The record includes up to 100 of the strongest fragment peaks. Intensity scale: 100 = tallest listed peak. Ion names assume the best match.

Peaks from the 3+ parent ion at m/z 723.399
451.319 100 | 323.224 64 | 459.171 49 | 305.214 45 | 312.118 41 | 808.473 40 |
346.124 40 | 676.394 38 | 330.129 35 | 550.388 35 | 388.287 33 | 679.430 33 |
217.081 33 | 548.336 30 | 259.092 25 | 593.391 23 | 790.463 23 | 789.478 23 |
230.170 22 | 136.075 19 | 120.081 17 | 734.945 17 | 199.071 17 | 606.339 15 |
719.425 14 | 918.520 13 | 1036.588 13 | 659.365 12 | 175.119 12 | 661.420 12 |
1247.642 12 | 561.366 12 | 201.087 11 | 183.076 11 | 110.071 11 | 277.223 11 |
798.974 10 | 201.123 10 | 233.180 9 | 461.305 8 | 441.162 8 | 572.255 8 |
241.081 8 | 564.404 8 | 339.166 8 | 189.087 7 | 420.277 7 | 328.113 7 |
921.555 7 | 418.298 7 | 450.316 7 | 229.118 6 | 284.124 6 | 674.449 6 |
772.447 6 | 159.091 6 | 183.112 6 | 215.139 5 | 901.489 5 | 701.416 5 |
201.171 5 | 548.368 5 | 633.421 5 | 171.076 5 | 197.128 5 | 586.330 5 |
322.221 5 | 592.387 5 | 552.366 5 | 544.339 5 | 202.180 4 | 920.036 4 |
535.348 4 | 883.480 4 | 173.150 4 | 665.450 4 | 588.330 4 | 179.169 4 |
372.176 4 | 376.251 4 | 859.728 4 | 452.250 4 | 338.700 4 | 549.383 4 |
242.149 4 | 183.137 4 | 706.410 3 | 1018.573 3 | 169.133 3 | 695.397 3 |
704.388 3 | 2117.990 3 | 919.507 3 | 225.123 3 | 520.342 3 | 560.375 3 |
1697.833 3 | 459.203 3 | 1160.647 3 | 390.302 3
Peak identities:
m/z 451.319: y1+ +K(tmtpro)
m/z 550.388: y2+ +V
m/z 679.430: y3+ +E
m/z 808.473: y4+ +E
m/z 921.555: y5+ +L
m/z 1036.588: y6+ +D
m/z 734.945: y7++ +K(tmtpro)
m/z 798.974: y8++ +Q
m/z 920.036: y10++ +EL
m/z 201.087: b2+ +(ac)-AS
m/z 330.129: b3+ +E
m/z 459.171: b4+ +E
m/z 572.255: b5+ +L
m/z 1247.642: b8+ +QK(tmtpro)D
m/z 661.420: y3-H2O+
m/z 790.463: y4-H2O+
m/z 1018.573: y6-H2O+
m/z 183.076: b2-H2O+
m/z 312.118: b3-H2O+
m/z 441.162: b4-H2O+
m/z 328.113: int(SEE-H2O)
m/z 346.124: int(SEE)
m/z 372.176: int(EEL)
m/z 674.449: int(LQK(tmtpro))
m/z 676.394: int(QK(tmtpro)D)
m/z 789.478: int(LQK(tmtpro)D)
m/z 305.214: whole tag
Candidate sequences:
* (ac)-ASEELQK(tmtpro)DLEEVK(tmtpro), very high, 99%
Mods: acetylation on the N-terminus, a TMTpro tag on K7 and a TMTpro tag on K13; Molecular formula: C82[13C]14H160N18[15N]4O33; Theoretical neutral mass: 2167.1869 Da; Bond coverage: 11 of 12; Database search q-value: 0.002; Precursor neutral mass: 2167.175 Da

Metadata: The sample is from Homo sapiens. Enzyme used for proteolysis: trypsin. Run on Orbitrap Exploris 480, fragmented with HCD.